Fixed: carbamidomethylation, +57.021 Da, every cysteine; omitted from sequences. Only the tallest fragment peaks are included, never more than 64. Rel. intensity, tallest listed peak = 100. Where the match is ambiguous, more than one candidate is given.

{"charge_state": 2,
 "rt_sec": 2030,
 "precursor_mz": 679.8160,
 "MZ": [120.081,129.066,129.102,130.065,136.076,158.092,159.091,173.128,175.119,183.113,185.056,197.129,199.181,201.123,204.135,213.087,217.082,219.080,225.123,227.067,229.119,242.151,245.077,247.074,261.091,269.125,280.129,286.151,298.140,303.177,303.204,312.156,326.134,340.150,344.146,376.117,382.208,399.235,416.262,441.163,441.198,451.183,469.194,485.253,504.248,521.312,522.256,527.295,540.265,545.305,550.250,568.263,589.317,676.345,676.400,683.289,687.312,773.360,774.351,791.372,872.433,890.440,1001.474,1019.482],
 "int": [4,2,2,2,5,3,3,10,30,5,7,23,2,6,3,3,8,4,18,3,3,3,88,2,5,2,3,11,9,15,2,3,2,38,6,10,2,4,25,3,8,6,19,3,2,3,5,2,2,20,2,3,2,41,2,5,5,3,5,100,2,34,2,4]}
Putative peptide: [Gln->pyro-Glu]-QIDEVDMELQR - 99%
Modified residues: cyclisation to pyroglutamate on the N-terminus
Formula: C56H91N15O22S
Theoretical neutral mass: 1357.6184 Da
Precursor mass error: -0.7 ppm
Precursor neutral mass: 1357.617 Da
Residues the ladder does not order: Q1-I2
Labelled peaks: y1-17 at 158.092 | y1 at 175.119 | a2 at 197.129 | int. ID-28 at 201.123 | int. DE-28 at 217.082 | int. DM-28 at 219.080 | b2 at 225.123 | int. DE-18 at 227.067 | int. ID at 229.119 | int. LQ at 242.151 | int. DE at 245.077 | int. DM at 247.074 | int. ME at 261.091 | y2-17 at 286.151 | y2 at 303.177 | a3 at 312.156 | int. DEV-18 at 326.134 | b3 at 340.150 | int. DEV at 344.146 | int. DME at 376.117 | y3-17 at 399.235 | y3 at 416.262 | a4 at 441.198 | b4-18 at 451.183 | b4 at 469.194 | y4-18 at 527.295 | a5 at 540.265 | y4 at 545.305 | b5-18 at 550.250 | b5 at 568.263 | y5 at 676.345 | b6 at 683.289 | y6-18 at 773.360 | y6-17 at 774.351 | y6 at 791.372 | y7-18 at 872.433 | y7 at 890.440 | y8-18 at 1001.474 | y8 at 1019.482

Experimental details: Digestion protease: trypsin. Acquisition was done on Q Exactive.